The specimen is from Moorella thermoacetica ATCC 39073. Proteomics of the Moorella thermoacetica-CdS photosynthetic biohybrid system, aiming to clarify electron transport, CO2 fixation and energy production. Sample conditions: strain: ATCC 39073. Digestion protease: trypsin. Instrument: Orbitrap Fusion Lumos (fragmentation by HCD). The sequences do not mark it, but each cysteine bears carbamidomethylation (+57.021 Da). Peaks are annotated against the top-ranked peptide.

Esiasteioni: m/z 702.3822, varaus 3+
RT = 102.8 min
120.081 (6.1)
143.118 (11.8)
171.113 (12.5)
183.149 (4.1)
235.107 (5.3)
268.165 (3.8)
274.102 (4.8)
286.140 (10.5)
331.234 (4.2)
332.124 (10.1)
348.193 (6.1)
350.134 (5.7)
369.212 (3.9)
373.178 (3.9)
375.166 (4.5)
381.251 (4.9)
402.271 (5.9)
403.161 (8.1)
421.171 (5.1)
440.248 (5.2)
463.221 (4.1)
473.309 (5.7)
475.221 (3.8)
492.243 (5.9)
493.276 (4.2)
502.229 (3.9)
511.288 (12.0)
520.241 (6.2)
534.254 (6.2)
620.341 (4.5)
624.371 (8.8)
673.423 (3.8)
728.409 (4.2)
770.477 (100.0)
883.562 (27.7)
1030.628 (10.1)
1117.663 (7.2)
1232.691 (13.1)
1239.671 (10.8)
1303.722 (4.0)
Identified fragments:
imm(F)	120.08
y11++	620.34
y6	728.41
y11	1239.67
Candidate: EDQPIGIIPVDSLFSPIHK, 60%
Neutral mass: 2104.125 Da
Probable co-eluting peptide: VADSFLPSLAAALK/2 at m/z 701.90, with b2 171.11, b3 286.14, y3 331.23, y4 402.27, y5 473.31, b5 520.24, y7 673.42, y8 770.48, y9 883.56, y10 1030.63, y11 1117.66, y12 1232.69, y13 1303.72